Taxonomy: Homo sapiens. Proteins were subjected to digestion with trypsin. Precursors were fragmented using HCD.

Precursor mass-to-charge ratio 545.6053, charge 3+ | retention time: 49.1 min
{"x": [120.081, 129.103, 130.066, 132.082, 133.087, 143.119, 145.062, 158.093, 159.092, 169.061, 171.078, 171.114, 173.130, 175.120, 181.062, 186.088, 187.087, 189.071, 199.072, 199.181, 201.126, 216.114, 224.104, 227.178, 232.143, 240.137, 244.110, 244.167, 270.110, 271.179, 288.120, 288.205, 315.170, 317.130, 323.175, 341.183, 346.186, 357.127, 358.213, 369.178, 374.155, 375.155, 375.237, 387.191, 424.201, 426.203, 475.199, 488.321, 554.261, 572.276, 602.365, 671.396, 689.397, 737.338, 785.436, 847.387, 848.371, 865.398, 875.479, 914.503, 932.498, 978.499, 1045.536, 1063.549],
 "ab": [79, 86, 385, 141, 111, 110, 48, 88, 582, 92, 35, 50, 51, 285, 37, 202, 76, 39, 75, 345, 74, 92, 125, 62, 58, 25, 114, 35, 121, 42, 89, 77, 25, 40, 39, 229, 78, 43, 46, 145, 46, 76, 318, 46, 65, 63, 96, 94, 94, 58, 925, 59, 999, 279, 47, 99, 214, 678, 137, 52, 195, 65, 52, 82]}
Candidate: ESAVGQMGWSGGLSLR (prob. 99%)
Chemical formula: C69H111N21O23S
Calculated monoisotopic mass: 1633.7882 Da
Precursor mass error: +3.6 ppm
Backbone bonds with an ion: 11 of 15
Protein: 182 kDa tankyrase-1-binding protein (TNKS1BP1, Q9C0C2)
Residues: 1186-1201
Protein's organism: Homo sapiens
Precursor neutral mass: 1633.794 Da
Order taken from the database: E1-A3, G5-Q6
Annotation: 175.120: y(1); 288.205: y(2); 375.237: y(3); 488.321: y(4); 602.365: y(6); 689.397: y(7); 875.479: y(8); 932.498: y(9); 1063.549: y(10); 288.120: b(3); 387.191: b(4); 572.276: b(6); 158.093: y(1)-17; 271.179: y(2)-17; 358.213: y(3)-17; 1045.536: y(10)-18; 199.072: b(2)-18; 270.110: b(3)-18; 369.178: b(4)-18; 426.203: b(5)-18; 554.261: b(6)-18; 143.119: internal AV-28; 145.062: internal SG; 171.114: internal AV; 173.130: internal LS-28; 186.088: internal GQ; 189.071: internal MG; 201.126: internal LS; 216.114: internal GW-28; 244.110: internal GW; 315.170: internal SAVG; 317.130: internal GQM; 159.092: immonium W